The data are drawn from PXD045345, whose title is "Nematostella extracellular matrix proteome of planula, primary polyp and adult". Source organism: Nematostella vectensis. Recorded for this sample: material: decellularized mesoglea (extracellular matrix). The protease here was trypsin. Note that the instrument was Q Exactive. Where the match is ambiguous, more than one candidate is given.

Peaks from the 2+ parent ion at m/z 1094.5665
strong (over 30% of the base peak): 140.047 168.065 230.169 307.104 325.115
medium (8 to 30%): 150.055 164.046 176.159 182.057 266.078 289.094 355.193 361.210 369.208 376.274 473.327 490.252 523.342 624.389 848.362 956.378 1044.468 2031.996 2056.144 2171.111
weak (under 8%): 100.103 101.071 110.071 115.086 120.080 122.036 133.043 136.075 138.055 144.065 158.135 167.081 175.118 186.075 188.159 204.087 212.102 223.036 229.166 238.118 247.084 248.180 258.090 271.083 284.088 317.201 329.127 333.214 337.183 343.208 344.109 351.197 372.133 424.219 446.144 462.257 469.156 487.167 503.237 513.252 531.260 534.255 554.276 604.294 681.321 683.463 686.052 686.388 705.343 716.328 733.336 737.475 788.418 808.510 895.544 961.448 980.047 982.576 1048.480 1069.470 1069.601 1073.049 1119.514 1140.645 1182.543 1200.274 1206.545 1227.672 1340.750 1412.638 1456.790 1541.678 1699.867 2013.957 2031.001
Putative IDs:
1) (tmt)-MENEDLSASSSALTFK(tmt): 0.99
Modifications: a TMT 6/10/11-plex tag on the N-terminus and a TMT 6/10/11-plex tag on K16
Calculated mass: 2187.1135 Da
Mass error: +2.3 ppm
Cleavages seen: 15 of 15
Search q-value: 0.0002
Protein: Presequence protease, mitochondrial (NEMVEDRAFT_v1g88690, A7RPA0)
Fragment assignments:
- 120.080: imm F
- 230.169: whole tag
- 333.214: a1
- 361.210: b1
- 376.274: y1
- 462.257: a2
- 490.252: b2
- 523.342: y2
- 604.294: b3
- 624.389: y3
- 705.343: a4
- 733.336: b4
- 737.475: y4
- 808.510: y5
- 848.362: b5
- 895.544: y6
- 961.448: b6
- 982.576: y7
- 1048.480: b7
- 1069.601: y8
- 1119.514: b8
- 1140.645: y9
- 1206.545: b9
- 1227.672: y10
- 1340.750: y11